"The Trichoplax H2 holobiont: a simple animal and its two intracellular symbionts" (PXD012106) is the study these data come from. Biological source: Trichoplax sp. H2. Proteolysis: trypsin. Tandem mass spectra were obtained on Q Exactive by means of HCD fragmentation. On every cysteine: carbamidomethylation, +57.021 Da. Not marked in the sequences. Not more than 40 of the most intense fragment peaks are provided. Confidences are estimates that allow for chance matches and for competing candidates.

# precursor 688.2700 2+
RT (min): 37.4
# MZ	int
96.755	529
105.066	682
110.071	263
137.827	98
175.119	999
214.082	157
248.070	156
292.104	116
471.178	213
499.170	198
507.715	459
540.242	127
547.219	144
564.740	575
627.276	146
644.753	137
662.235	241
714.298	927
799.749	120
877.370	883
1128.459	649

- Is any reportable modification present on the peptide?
  No.

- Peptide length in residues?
  Residues: 12.

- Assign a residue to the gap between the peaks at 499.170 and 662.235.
  Observed difference: 163.065. Matching residue: tyrosine (Y). Residue mass: 163.063.

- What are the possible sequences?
  SCGGHYSSSYDR (prob. 99%)

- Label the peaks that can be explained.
  110.071 -> imm. H; 175.119 -> y1; 248.070 -> b2; 471.178 -> a5; 499.170 -> b5; 507.715 -> y8++; 540.242 -> y4; 564.740 -> y10++; 627.276 -> y5; 644.753 -> y11++; 662.235 -> b6; 714.298 -> y6; 877.370 -> y7; 1128.459 -> y10

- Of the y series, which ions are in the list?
  y1, y4, y5, y6, y7, y8, y10 and y11.

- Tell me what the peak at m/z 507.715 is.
  The peak at m/z 507.715 belongs to y8++, i.e. the last 8 residues (HYSSSYDR), charge 2+.

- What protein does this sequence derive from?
  Ion transport domain-containing protein (TRIADDRAFT_53145, B3RNF3, Trichoplax adhaerens), residues 487 to 498.